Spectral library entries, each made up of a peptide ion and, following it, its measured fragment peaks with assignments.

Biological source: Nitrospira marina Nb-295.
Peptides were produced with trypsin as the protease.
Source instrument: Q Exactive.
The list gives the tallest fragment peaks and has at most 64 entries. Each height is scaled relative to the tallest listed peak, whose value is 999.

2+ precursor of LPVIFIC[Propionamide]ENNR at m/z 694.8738
(155.080,83),
(169.133,348) internal PV-CO,
(171.075,93),
(175.119,431) y1,
(183.149,183) a2,
(185.165,88),
(187.144,92),
(197.128,506) internal PV,
(211.143,604) b2,
(215.139,90),
(221.128,106),
(224.102,74),
(302.100,97),
(310.212,606) b3,
(532.250,112) y4,
(633.323,187),
(706.290,435) y5,
(732.383,109),
(818.381,109),
(819.378,498) y6,
(826.381,117),
(966.439,999) y7,
(1079.536,633) y8,
(1080.520,365),
(1178.606,363) y9
Estimated probability: 0.90

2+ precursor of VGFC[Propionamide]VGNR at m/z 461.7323
(157.096,154) b2,
(157.108,23) y1-H2O,
(158.090,39) y1-NH3,
(165.102,25),
(166.060,37),
(172.115,61),
(173.128,25),
(175.118,421) y1,
(177.102,201) internal GF-CO,
(183.112,150),
(187.144,33),
(193.098,23),
(201.123,28),
(203.120,148),
(205.096,40) internal GF,
(207.112,252),
(215.138,47),
(216.133,27),
(217.135,113),
(232.078,24),
(233.165,28),
(235.107,55),
(241.083,28),
(246.126,92),
(255.109,27),
(258.145,45),
(259.142,25),
(271.140,29) internal VGN,
(272.134,46) y2-NH3,
(274.118,148),
(284.160,49),
(289.159,32) y2,
(294.125,109) internal FC[Propionamide]-CO,
(304.163,27) b3,
(316.167,27),
(322.120,41) internal FC[Propionamide],
(329.155,122) y3-NH3,
(346.144,40),
(346.182,590) y3,
(359.027,107),
(373.185,101),
(379.140,40) internal GFC[Propionamide],
(409.219,55),
(445.251,792) y4,
(473.318,59),
(499.260,97),
(503.331,57),
(532.318,59),
(556.286,97),
(571.269,35),
(572.353,33),
(574.364,156),
(602.279,44),
(602.397,102),
(619.296,999) y5,
(653.336,57),
(687.446,93),
(714.346,92),
(766.365,297) y6,
(823.385,984) y7
Estimated probability: 0.90